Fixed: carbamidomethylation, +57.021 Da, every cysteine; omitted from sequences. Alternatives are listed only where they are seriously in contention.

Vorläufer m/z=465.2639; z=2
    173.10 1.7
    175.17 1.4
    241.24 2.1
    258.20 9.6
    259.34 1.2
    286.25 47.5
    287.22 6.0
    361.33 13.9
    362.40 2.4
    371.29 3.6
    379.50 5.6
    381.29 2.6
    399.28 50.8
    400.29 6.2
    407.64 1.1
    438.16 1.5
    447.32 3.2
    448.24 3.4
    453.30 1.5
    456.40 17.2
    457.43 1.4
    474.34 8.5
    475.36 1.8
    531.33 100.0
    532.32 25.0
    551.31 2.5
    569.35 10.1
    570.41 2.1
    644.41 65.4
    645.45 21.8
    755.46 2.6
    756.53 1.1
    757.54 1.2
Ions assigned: y1+ +R 175.17 | y2+ +W 361.33 | y3+ +L 474.34 | y4+ +G 531.33 | y5+ +L 644.41 | y6++ +L 379.50 | b2+ +DG 173.10 | b3+ +L 286.25 | b4+ +L 399.28 | b6+ +GL 569.35 | b7+ +W 755.46 | b4-H2O+ 381.29 | b6-H2O+ 551.31 | a3+ 258.20 | a4+ 371.29 | y2+ isotope 362.40 | b4+ isotope 400.29 | y3+ isotope 475.36 | y4+ isotope 532.32 | b6+ isotope 570.41 | y5+ isotope 645.45 | b7+ isotope 756.53
Possible peptides:
- DGLLGLWR	secure
PTMs: none; Elemental formula: C43H68N12O11; Calculated mass: 928.5131 Da; Precursor error: +0.2 ppm; Backbone bonds with an ion: 6 of 7; Precursor neutral mass: 928.513 Da; Residues whose order the peaks leave open: D1-G2

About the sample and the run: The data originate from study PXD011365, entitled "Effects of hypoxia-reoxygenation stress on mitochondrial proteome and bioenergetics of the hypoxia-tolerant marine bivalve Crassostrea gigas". Sample source (organism): Magallana gigas. Sample details: material: gill mitochondria; extract: phosphoprotein-enriched mitochondrial proteins. Digestion of the proteins employed trypsin. Low-resolution MS/MS; allow 0.5 m/z on fragment masses.